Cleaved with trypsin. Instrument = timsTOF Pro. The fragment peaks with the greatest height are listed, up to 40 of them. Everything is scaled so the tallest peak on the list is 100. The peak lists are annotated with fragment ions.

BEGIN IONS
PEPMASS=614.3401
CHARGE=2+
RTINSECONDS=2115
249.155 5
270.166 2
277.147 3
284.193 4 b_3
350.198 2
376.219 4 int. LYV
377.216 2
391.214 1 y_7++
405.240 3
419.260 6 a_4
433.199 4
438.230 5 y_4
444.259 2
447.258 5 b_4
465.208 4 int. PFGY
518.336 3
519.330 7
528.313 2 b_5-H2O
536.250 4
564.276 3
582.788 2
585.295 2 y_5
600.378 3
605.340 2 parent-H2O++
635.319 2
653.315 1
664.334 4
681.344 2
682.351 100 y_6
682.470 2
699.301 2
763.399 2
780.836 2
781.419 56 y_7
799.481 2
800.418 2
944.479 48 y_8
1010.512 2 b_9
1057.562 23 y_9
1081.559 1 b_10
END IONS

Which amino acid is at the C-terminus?
K (lysine).

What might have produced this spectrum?
- GILYVPFGYAK: 0.99

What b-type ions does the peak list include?
b3, b4, b9 and b10.

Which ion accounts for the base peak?
Ion y_6 is the peak at m/z 682.351: the last 6 residues (PFGYAK), charge 1+.

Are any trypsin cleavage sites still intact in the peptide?
None present.

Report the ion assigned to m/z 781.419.
You are looking at y_7 at m/z 781.419, which corresponds to the last 7 residues (VPFGYAK), charge 1+.